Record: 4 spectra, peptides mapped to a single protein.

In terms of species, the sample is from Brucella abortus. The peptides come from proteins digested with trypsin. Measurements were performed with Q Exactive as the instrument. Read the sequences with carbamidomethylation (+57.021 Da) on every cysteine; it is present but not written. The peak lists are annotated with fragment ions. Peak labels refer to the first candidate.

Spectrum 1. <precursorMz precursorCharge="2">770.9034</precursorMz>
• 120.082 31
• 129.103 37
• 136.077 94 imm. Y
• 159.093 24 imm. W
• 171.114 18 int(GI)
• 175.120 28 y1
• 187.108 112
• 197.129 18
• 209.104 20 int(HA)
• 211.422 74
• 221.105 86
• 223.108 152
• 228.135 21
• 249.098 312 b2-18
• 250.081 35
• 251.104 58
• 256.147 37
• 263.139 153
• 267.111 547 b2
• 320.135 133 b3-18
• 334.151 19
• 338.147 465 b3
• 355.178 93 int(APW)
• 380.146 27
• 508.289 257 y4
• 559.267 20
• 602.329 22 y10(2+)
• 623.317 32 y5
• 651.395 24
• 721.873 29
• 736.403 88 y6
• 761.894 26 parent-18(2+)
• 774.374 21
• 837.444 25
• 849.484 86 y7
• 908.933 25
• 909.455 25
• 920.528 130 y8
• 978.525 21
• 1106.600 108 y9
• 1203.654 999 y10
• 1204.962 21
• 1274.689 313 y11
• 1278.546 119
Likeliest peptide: EHAPWALLDYGIR
Confidence: 99%
Next best: -

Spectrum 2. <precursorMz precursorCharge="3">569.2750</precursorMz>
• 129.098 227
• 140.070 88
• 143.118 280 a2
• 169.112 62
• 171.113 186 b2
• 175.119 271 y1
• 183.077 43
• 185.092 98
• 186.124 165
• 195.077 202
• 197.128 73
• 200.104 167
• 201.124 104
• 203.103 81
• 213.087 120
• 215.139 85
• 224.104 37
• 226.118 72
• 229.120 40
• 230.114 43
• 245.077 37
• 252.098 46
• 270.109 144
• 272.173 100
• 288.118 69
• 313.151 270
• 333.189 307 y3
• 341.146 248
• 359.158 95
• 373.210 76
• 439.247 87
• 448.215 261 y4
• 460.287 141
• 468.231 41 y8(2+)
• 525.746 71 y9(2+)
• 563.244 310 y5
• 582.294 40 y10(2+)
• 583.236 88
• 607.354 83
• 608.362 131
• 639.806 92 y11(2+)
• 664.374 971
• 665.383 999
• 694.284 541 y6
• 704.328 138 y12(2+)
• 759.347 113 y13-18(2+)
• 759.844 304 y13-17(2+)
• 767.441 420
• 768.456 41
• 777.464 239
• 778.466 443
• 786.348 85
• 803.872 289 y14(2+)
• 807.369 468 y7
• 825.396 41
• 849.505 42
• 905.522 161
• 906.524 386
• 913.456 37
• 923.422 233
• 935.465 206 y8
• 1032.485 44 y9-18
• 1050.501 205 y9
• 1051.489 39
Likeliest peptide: VAQEDLDKLMDDASR
Confidence: 99%
Next best: -
Apparently also in the isolation window: ETGAIGFATLR/2 at m/z 568.31, with b3 at 288.12, b4 at 359.16, y4 at 460.29, y5 at 607.35, y7 at 777.46, y9 at 905.52

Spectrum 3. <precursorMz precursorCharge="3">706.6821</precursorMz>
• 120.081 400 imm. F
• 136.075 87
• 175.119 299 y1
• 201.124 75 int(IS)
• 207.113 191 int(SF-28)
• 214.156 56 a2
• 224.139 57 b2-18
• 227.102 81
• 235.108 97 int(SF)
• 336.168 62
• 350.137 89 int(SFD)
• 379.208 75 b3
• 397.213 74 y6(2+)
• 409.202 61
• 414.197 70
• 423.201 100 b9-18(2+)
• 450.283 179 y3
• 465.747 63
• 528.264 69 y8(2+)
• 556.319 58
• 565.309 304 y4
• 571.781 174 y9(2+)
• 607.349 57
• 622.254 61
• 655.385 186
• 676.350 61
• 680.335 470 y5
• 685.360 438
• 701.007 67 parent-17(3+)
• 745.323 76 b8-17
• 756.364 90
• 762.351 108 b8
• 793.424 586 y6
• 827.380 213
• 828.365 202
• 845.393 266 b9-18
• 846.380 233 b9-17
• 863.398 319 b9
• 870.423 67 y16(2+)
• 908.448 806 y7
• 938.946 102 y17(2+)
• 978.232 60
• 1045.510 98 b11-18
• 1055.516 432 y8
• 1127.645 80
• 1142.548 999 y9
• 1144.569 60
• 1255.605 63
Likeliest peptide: QIHGPDGGTISFDLDDFKR
Confidence: 99%
Next best: -

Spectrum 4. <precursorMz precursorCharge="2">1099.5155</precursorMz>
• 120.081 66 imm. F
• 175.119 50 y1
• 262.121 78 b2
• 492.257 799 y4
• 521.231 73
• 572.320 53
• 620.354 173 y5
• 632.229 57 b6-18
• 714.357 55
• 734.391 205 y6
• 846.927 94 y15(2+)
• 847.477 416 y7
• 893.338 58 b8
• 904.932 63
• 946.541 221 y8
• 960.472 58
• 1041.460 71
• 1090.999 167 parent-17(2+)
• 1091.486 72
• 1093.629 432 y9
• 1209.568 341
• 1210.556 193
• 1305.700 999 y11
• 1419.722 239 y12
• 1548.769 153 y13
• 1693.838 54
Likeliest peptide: FNEDGSENPDFVLNKPGYR
Confidence: 99%
Next best: -

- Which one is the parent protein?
  3-isopropylmalate dehydratase small subunit (leuD, Q579A4).

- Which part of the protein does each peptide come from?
  FNEDGSENPDFVLNKPGYR (48-66), EHAPWALLDYGIR (84-96), VAQEDLDKLMDDASR (121-135), QIHGPDGGTISFDLDDFKR (149-167).

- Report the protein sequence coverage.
  The protein has 201 residues and they cover 66 of them (33%).